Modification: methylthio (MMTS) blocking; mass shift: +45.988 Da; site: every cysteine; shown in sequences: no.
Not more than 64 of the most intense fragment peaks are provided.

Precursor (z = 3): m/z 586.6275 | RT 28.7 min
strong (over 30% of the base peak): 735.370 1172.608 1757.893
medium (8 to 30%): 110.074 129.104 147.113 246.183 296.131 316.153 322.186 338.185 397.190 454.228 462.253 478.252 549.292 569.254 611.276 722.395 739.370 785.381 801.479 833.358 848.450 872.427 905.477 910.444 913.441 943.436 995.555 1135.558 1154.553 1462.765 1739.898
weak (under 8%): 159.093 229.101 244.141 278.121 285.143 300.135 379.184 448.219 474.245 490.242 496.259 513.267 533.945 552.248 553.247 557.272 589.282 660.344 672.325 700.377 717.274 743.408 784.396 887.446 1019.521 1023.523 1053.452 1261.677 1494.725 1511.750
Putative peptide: ASHTVDKNGIWSSEVK
Assignment confidence: 99%
Modifications: none | Theoretical neutral mass: 1756.8744 Da | Intensity explained: 52% | Cleavages seen: 13 of 15 | Precursor neutral mass: 1756.861 Da
Peak identities: 110.07 -> H immonium | 129.10 -> y1-H2O | 147.11 -> y1 | 159.09 -> W immonium | 246.18 -> y2 | 278.12 -> b3-H2O | 296.13 -> b3 | 316.15 -> internal TVD | 338.19 -> internal HTV | 397.19 -> b4 | 462.25 -> y4 | 496.26 -> b5 | 533.95 -> y14+++ | 549.29 -> y5 | 611.28 -> b6 | 735.37 -> y6 | 739.37 -> b7 | 848.45 -> y7 | 905.48 -> y8 | 910.44 -> b9 | 1019.52 -> y9 | 1023.52 -> b10 | 1462.77 -> y13 | 1494.73 -> b14-H2O | 1757.89 -> precursor

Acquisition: Protein digestion was performed with trypsin. Mass spectrometer used: TripleTOF 5600.